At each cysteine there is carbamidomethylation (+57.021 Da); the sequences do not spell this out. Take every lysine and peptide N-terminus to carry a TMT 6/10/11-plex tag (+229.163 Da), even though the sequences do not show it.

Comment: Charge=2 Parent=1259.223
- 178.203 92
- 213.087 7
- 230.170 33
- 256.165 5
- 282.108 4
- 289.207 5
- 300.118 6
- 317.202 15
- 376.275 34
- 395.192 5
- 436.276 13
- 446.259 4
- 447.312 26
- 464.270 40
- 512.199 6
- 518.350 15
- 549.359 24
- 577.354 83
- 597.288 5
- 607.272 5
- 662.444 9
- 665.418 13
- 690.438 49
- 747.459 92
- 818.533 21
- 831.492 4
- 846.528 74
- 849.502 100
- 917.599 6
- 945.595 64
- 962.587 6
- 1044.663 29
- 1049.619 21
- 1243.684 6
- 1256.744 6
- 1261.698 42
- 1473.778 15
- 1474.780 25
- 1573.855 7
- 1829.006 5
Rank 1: SFLIGVVVPDPDSLPSFAAK, probability 99%
Molecular formula: C113[13C]8H191N23[15N]2O32; Protein match: Long-chain-fatty-acid--CoA ligase 5 (Acsl5, Q8JZR0); Location: 580-599; Species: Mus musculus; Precursor neutral mass: 2516.431 Da
Fragment ions:
- 178.203 92 n/a
- 213.087 7 internal-PD
- 230.170 33 tag ion
- 256.165 5 internal-GVV
- 282.108 4 internal-PDS-H2O
- 289.207 5 a1
- 300.118 6 internal-PDS
- 317.202 15 b1
- 376.275 34 y1
- 395.192 5 n/a
- 436.276 13 a2
- 446.259 4 b2-H2O
- 447.312 26 y2
- 464.270 40 b2
- 512.199 6 internal-PDPDS
- 518.350 15 y3
- 549.359 24 a3
- 577.354 83 b3
- 597.288 5 internal-PDSLPS
- 607.272 5 n/a
- 662.444 9 a4
- 665.418 13 y4
- 690.438 49 b4
- 747.459 92 b5
- 818.533 21 a6
- 831.492 4 y6-H2O
- 846.528 74 b6
- 849.502 100 y6
- 917.599 6 a7
- 945.595 64 b7
- 962.587 6 y7
- 1044.663 29 b8
- 1049.619 21 y8
- 1243.684 6 y10-H2O
- 1256.744 6 b10
- 1261.698 42 y10
- 1473.778 15 y12
- 1474.780 25 y12 isotope
- 1573.855 7 n/a
- 1829.006 5 n/a

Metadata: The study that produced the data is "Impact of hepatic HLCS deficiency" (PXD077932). This sample is of Mus musculus origin. The sample: run type: fraction series; material: liver; genotype: Hlcs floxed; time: 24 h fasted; tmt mix: eGFP-injected control and iCre-injected Hlcs liver knockout; fraction: 24. Proteins were cut into peptides with trypsin. Instrument used: Orbitrap Fusion Lumos. Fragmentation used: HCD.